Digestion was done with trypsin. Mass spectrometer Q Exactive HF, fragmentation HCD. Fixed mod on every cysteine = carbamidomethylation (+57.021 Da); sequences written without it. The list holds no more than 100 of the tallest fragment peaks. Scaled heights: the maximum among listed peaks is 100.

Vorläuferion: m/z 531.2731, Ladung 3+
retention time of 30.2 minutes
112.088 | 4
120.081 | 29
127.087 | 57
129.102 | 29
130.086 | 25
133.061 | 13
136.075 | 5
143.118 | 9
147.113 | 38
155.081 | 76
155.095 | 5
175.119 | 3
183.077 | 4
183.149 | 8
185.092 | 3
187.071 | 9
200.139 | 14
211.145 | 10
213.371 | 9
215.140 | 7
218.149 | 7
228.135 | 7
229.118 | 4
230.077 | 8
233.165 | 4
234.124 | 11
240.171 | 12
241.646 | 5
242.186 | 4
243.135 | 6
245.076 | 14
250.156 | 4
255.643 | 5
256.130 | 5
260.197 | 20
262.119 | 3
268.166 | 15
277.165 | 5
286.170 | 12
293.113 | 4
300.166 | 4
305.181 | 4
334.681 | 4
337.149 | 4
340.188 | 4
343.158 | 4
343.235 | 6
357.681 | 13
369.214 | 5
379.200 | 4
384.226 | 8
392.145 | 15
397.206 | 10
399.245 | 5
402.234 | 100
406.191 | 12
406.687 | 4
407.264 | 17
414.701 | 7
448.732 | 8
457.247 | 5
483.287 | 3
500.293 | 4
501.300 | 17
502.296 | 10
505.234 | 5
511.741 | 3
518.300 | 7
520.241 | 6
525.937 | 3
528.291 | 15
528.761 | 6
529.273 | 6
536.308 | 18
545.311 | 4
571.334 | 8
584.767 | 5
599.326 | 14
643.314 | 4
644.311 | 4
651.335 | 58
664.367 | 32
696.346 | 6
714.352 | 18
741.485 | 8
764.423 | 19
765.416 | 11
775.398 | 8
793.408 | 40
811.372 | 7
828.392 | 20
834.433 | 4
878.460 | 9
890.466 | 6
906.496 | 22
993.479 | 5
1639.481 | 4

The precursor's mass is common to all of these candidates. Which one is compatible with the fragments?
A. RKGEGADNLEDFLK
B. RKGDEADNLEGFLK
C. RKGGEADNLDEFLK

Choice C, RKGGEADNLDEFLK. Count of matched b and y ions: 14 for A, 4 for B and 17 for C.

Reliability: 0.99
Assignments:
ion	m/z
Imm-R-17	112.088
Imm-F	120.081
y1-18	129.102
y1-17	130.086
y1	147.113
y2-18	242.186
b5-18^2	255.643
y2	260.197
b6^2	300.166
b7^2	357.681
int(DEF)	392.145
b4	399.245
b8-17^2	406.191
y3	407.264
b8^2	414.701
a5	500.293
y4-18	518.300
b10-17^2	520.241
b5	528.291
b10^2	528.761
y4	536.308
a6	571.334
b11-17^2	584.767
b6	599.326
y5	651.335
b7-18	696.346
b7	714.352
y6	764.423
b8-17	811.372
b8	828.392
y7	878.460
y8	993.479
Probable second peptide in the scan: GPLEYVPSAK, 2+, precursor 530.79. Ions: b2 155.081, y2 218.149, b3 268.166, y3 305.181, b4 397.206, y4 402.234, y5 501.300, y6 664.367, y7 793.408, y8 906.496